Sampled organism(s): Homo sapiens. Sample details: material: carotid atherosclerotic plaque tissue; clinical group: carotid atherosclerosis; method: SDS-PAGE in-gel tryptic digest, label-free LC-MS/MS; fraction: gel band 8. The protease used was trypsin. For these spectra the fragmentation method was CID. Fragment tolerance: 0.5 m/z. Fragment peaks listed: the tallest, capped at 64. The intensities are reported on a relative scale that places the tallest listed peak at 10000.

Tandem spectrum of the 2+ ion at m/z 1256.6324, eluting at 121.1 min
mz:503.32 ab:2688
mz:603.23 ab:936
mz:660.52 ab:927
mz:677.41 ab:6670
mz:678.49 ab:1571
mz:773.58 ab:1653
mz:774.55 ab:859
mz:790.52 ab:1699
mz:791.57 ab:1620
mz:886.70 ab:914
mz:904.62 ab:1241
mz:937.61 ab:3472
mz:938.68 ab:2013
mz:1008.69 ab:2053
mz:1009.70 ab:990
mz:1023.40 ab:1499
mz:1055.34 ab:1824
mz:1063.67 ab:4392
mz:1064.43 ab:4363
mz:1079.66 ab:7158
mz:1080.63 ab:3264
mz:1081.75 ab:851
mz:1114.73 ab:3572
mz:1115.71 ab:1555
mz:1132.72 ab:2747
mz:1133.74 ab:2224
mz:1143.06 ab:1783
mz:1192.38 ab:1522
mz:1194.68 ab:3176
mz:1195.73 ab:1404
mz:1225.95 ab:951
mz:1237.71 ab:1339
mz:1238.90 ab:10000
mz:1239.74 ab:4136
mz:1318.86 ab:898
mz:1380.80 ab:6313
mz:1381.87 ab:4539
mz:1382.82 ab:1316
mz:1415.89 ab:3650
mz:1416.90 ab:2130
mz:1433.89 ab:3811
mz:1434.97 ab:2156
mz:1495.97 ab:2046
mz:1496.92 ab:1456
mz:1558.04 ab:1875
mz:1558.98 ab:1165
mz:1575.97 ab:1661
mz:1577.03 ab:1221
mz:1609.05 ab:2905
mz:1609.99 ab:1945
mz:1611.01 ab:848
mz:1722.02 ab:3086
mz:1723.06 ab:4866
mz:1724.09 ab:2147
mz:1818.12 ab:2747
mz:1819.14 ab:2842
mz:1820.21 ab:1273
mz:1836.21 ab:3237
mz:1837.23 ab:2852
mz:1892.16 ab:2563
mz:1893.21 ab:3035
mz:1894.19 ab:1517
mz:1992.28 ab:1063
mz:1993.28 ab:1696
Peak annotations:
| m/z | ion |
|---|---|
| 503.32 | y5 |
| 677.41 | y6 |
| 790.52 | y7 |
| 937.61 | y8 |
| 1008.69 | y9 |
| 1079.66 | y10 |
| 1194.68 | y11 |
| 1380.80 | y13 |
| 1495.97 | y14 |
| 1609.05 | y15 |
| 1722.02 | y16 |
| 1892.16 | y18 |
| 1063.67 | y20++ |
| 1143.06 | y22++ |
| 1192.38 | y23++ |
| 678.49 | b7 |
| 791.57 | b8 |
| 904.62 | b9 |
| 1132.72 | b11 |
| 1318.86 | b13 |
| 1433.89 | b14 |
| 1575.97 | b16 |
| 1723.06 | b17 |
| 1836.21 | b18 |
| 773.58 | b8-H2O |
| 886.70 | b9-H2O |
| 1415.89 | b14-H2O |
| 1818.12 | b18-H2O |
| 774.55 | b8-H2O iso1 |
| 938.68 | y8 iso1 |
| 1009.70 | y9 iso1 |
| 1080.63 | y10 iso1 |
| 1133.74 | b11 iso1 |
| 1195.73 | y11 iso1 |
| 1381.87 | y13 iso1 |
| 1416.90 | b14-H2O iso1 |
| 1434.97 | b14 iso1 |
| 1496.92 | y14 iso1 |
| 1577.03 | b16 iso1 |
| 1609.99 | y15 iso1 |
| 1724.09 | b17 iso1 |
| 1819.14 | b18-H2O iso1 |
| 1837.23 | b18 iso1 |
| 1893.21 | y18 iso1 |
Peptide candidates:
1. EVGTPHGIILDSVDAAFIC[+71.0371]PGSSR	likely
Neutral mass: 2511.250 Da